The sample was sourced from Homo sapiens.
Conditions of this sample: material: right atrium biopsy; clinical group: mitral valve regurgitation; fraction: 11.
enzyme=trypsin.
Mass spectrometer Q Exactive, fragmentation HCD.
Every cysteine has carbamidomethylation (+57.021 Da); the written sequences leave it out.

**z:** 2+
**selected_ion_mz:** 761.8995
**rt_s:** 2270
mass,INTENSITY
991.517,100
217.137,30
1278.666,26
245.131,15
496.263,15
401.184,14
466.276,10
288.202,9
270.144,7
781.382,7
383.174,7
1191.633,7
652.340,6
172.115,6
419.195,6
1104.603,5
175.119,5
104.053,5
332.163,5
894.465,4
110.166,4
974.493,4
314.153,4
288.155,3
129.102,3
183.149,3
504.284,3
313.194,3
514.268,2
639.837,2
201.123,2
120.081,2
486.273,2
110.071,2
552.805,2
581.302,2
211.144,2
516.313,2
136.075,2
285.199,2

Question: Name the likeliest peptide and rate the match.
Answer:
- MISSLPIEADKYR (very strong, 99%)

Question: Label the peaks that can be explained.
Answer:
104.05: imm M
136.08: imm Y
175.12: y1
183.15: internal LP-CO
201.12: internal IS
211.14: internal LP
217.14: a2
245.13: b2
270.14: internal ISS-H2O
288.16: internal ISS
314.15: b3-H2O
332.16: b3
401.18: b4-H2O
419.20: b4
466.28: y3
496.26: y8^2+
514.27: b5-H2O
552.81: y9^2+
581.30: y4
639.84: y11^2+
652.34: y5
781.38: y6
894.47: y7
974.49: y8-NH3
991.52: y8
1104.60: y9
1191.63: y10
1278.67: y11

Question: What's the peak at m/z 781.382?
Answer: m/z 781.382 = y6; the last 6 residues (EADKYR), charge 1+.

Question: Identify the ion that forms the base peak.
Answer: Assignment for m/z 991.517: y8, i.e. the last 8 residues (PIEADKYR), charge 1+.

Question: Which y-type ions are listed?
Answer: y1, y3, y4, y5, y6, y7, y8, y9, y10 and y11.

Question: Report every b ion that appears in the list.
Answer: b2, b3 and b4.